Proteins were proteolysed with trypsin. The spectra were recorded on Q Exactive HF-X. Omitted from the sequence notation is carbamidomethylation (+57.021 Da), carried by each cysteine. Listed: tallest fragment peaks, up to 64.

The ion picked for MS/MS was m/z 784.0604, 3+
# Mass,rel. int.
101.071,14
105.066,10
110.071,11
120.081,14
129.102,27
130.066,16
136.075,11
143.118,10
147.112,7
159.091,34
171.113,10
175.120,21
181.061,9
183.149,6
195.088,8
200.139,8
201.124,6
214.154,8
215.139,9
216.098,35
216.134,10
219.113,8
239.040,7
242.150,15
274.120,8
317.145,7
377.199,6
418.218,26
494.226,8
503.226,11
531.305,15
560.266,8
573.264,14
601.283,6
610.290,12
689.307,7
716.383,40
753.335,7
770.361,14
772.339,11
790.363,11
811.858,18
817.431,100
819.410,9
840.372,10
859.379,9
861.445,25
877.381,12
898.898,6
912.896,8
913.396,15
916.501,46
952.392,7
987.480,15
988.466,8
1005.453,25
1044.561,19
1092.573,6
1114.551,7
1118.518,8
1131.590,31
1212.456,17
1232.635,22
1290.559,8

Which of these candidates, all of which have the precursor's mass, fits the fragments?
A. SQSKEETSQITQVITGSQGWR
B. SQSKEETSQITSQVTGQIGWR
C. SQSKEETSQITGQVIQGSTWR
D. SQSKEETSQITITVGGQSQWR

Answer: B

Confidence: 99%
Ions assigned:
101.071 imm Q
143.118 IG-CO internal
159.091 imm W
171.113 IG internal
175.120 y1
201.124 VT internal
214.154 QI-CO internal
215.139 IT internal
216.098 b2
216.134 SK internal
242.150 QI internal
317.145 TSQ internal
418.218 y3
494.226 b9-H2O++
503.226 b9++
531.305 y4
560.266 b5
601.283 b11-H2O++
610.290 b11++
689.307 b6
716.383 y6
772.339 b7-H2O
790.363 b7
817.431 y7
859.379 b8-H2O
877.381 b8
916.501 y8
1005.453 b9
1044.561 y9
1114.551 y10-NH3
1118.518 b10
1131.590 y10
1232.635 y11